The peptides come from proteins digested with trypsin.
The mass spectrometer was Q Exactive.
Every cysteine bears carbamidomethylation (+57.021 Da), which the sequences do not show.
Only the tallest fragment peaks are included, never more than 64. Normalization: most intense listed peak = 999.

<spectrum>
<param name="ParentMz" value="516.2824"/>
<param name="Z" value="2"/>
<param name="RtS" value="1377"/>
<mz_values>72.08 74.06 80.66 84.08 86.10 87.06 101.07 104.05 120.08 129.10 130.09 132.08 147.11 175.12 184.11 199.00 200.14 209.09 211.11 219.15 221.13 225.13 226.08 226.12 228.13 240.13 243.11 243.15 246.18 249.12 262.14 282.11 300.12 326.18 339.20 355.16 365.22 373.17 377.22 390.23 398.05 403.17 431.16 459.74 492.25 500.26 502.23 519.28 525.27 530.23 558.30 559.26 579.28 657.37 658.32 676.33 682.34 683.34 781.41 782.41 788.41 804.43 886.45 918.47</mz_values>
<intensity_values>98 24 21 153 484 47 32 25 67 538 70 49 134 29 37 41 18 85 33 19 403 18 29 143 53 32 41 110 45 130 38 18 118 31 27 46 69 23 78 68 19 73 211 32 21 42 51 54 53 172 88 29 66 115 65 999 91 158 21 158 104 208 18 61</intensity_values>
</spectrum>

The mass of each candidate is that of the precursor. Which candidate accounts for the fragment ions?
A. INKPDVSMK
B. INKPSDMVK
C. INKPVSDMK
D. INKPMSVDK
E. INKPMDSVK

Best fit: B

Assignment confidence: confident, 99%
Peak assignments:
72.08  immonium V
84.08  immonium K-NH3
86.10  immonium L/I
87.06  immonium N
104.05  immonium M
129.10  y_1-H2O
130.09  y_1-NH3
147.11  y_1
200.14  a_2
211.11  b_2-NH3
228.13  b_2
246.18  y_2
282.11  int PSD-H2O
300.12  int PSD
339.20  b_3-NH3
377.22  y_3
431.16  int PSDM
459.74  y_8²⁺
492.25  y_4
530.23  int PSDMV
579.28  y_5
658.32  y_6-H2O
676.33  y_6
804.43  y_7
918.47  y_8
Probably mixed in: TFVYEKDK (2+, m/z 515.27): b_2 249.12, y_2 262.14, y_3 390.23, y_4 519.28, y_5 682.34, y_6 781.41